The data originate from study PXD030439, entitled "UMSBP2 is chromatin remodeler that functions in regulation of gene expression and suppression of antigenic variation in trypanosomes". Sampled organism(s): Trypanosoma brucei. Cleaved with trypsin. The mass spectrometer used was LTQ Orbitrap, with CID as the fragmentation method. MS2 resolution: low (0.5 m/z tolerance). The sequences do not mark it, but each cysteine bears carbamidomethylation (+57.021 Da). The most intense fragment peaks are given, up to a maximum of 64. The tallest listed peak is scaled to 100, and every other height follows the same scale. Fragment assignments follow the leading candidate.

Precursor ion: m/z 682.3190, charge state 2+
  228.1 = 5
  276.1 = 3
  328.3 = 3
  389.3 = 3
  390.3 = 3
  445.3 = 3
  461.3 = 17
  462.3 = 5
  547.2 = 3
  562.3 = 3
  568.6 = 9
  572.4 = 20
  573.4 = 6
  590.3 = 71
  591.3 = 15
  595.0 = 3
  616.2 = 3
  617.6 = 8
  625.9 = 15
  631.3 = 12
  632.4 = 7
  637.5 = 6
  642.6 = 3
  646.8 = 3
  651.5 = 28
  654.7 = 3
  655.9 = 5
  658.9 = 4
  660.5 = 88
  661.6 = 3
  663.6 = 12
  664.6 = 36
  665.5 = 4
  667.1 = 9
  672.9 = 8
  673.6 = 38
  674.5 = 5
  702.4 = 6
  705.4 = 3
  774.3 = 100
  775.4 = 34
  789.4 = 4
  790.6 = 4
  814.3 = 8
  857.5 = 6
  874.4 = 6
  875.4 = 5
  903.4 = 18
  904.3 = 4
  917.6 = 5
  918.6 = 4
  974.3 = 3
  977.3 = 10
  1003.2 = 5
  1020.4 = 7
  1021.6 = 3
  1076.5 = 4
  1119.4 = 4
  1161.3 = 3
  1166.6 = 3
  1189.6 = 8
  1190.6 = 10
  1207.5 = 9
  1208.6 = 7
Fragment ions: 461.3 (y_5+), 590.3 (y_6+), 874.4 (y_8+), 568.6 (y_10++), 625.9 (y_11++), 228.1 (b_2+), 774.3 (b_6+), 903.4 (b_7+), 974.3 (b_8+), 1189.6 (b_11+), 572.4 (y_6-H2O+), 1020.4 (y_9-NH3+), 1119.4 (y_10-NH3+), 673.6 (prec-H2O++), 573.4 (y_6-H2O+ isotope), 591.3 (y_6+ isotope), 775.4 (b_6+ isotope), 904.3 (b_7+ isotope), 1021.6 (y_9-NH3+ isotope)
Peptide: INVYFDEATGGR plus a sodium ion in place of a proton (+21.982 Da), site not determined
Confidence: 0.90
From protein: Tubulin beta chain (TB927.1.2330, Q4GYY6)
Protein's organism: Trypanosoma brucei